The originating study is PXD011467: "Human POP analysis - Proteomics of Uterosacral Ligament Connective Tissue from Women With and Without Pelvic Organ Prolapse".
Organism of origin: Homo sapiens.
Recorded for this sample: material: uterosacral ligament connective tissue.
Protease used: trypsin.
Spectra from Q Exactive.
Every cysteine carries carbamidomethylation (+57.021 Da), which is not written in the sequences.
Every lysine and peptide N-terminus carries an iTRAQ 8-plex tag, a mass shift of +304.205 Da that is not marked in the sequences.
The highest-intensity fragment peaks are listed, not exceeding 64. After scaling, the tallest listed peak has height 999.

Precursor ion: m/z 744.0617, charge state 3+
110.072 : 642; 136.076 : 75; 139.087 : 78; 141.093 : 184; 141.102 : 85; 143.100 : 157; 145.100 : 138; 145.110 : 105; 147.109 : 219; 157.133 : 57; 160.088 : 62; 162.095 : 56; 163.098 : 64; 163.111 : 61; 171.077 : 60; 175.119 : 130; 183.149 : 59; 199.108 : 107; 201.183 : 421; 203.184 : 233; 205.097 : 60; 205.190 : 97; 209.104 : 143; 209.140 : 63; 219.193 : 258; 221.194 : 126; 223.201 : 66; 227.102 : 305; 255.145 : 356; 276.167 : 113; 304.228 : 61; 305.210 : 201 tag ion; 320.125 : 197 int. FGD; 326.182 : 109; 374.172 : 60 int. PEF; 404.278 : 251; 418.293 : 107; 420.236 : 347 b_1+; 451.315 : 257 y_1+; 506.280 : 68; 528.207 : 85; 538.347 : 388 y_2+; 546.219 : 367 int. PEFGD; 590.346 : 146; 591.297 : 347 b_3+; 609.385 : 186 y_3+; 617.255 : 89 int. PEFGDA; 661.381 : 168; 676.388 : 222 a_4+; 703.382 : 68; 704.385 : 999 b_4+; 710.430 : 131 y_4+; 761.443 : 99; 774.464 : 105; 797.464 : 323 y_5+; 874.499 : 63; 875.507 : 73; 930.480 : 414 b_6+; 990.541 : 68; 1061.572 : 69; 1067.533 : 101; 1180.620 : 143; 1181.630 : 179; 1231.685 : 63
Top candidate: N[Deamidated]GNLPEFGDAISTASK (98%)
Elemental formula: C83[13C]14H156N24[15N]2O33
Calculated mass: 2229.1739 Da
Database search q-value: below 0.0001
Protein: Talin-1 (TLN1, Q9Y490)
Location: 1416-1431
Precursor neutral mass: 2229.163 Da
Residues whose order the peaks leave open: G2-N3, P5-E6, F7-I11